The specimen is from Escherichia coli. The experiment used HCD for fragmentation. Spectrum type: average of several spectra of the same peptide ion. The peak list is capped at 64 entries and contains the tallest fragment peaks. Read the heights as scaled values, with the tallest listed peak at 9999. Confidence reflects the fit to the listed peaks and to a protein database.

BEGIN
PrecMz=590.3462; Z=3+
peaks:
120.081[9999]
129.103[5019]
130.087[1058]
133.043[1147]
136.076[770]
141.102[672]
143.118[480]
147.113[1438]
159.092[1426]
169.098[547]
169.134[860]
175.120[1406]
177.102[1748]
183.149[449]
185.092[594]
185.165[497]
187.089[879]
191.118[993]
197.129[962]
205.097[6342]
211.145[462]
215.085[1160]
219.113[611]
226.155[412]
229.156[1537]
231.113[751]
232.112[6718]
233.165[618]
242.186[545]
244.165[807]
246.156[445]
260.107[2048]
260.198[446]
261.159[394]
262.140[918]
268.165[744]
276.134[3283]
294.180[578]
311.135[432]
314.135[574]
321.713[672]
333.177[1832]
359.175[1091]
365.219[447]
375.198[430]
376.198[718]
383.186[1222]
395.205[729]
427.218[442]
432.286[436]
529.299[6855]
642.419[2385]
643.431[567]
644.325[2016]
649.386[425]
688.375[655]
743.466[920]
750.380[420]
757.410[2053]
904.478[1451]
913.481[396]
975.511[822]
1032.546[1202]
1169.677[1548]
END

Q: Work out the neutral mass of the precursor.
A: Mass (neutral) 1768.017 Da, computed as (m/z − 1.00728) × 3.

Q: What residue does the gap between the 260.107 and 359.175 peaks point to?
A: Observed 99.068, residue mass 99.068, matched to valine (V).

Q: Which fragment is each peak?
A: 147.113 y1 +K, 260.198 y2 +L, 432.286 y4 +TA, 642.419 y6 +PL, 321.713 y6²⁺, 743.466 y7 +T, 1169.677 y11, 649.386 y12²⁺ +K, 260.107 b2 +C[Carbamidomethyl]V, 359.175 b3 +V, 913.481 b8, 129.103 y1-H2O, 130.087 y1-NH3, 242.186 y2-H2O, 133.043 a1, 232.112 a2, 314.135 internal PSE, 427.218 internal PSEI, 643.431 y6 iso1

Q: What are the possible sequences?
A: C[Carbamidomethyl]VVLKPSEITPLTALK (prob. 99%)

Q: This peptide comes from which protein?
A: Gamma-aminobutyraldehyde dehydrogenase (patD, P77674), residues 168 to 183.

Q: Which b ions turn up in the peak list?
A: b2, b3 and b8.

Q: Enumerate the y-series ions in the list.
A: y1, y2, y4, y6, y7, y11 and y12.